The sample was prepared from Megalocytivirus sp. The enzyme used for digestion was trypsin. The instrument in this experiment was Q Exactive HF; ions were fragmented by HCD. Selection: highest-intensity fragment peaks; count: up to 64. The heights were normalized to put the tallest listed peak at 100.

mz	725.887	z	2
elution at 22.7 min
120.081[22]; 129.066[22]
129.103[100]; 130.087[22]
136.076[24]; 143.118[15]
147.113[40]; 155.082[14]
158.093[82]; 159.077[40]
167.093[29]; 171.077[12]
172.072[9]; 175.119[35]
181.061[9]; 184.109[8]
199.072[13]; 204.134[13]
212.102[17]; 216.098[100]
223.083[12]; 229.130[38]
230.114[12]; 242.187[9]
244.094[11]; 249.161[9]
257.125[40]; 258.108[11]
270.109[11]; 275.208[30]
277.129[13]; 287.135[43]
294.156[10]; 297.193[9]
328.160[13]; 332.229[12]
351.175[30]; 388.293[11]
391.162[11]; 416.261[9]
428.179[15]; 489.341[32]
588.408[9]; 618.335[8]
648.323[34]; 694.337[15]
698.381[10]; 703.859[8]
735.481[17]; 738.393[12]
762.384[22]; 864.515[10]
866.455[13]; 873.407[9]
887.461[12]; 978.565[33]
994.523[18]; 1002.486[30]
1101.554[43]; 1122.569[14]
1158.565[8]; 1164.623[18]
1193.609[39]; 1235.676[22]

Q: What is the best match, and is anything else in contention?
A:
- TNAE[Carbamidomethyl]NEFVTIKK (confidence 90%)

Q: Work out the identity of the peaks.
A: 120.081 = immonium F | 129.103 = y_1-H2O | 130.087 = y_1-NH3 | 147.113 = y_1 | 199.072 = b_2-NH3 | 216.098 = b_2 | 270.109 = b_3-NH3 | 275.208 = y_2 | 287.135 = b_3 | 388.293 = y_3 | 391.162 = internal NEF | 489.341 = y_4 | 588.408 = y_5 | 618.335 = y_10(2+) | 735.481 = y_6 | 864.515 = y_7 | 978.565 = y_8 | 1164.623 = y_9 | 1235.676 = y_10

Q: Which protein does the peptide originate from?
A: Keratin, type II cytoskeletal 1 (KRT1, P04264, Homo sapiens), residues 278 to 289.

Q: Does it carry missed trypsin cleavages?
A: Missed sites: 1, after K11.